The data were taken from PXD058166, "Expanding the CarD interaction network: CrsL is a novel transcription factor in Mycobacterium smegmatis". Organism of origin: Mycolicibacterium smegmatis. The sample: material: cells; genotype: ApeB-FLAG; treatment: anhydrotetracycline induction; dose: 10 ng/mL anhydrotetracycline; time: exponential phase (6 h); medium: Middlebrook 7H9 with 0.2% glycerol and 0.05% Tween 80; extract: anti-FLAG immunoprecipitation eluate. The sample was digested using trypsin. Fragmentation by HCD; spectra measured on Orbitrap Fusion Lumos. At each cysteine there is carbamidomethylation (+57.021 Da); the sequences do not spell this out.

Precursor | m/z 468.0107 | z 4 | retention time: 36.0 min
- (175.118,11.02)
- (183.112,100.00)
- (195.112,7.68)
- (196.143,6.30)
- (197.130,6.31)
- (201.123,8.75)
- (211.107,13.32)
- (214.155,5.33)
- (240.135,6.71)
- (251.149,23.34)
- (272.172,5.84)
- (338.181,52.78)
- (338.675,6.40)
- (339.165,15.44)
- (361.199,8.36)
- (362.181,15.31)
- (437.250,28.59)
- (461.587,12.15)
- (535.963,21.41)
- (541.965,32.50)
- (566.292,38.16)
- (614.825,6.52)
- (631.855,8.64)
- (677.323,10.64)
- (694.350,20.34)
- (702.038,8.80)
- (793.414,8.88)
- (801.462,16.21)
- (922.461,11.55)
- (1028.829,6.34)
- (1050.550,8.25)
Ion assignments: [(175.12, "y1 +R"), (338.18, "y2 +Y"), (437.25, "y3 +V"), (566.29, "y4 +E"), (694.35, "y5 +Q"), (793.41, "y6 +V"), (922.46, "y7 +E"), (1050.55, "y8 +K"), (631.86, "y10(2+) +LV"), (677.32, "y5-17"), (338.68, "y5-18(2+)"), (211.11, "b2-18"), (339.17, "b3-18"), (801.46, "b7-18"), (201.12, "a2"), (251.15, "internal-IH")]
Peptide: EVQIHLVKEVQEVYR
Assignment confidence: 99%
Mods: none
Formula: C84H137N23O25
Calculated mass: 1868.0156 Da
Precursor error: -1.0 ppm
Bond coverage: 9 of 14
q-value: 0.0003
Protein match: DNA-directed RNA polymerase subunit beta' (rpoC, A0QS66)
Location: 1130-1144
Organism: Mycolicibacterium smegmatis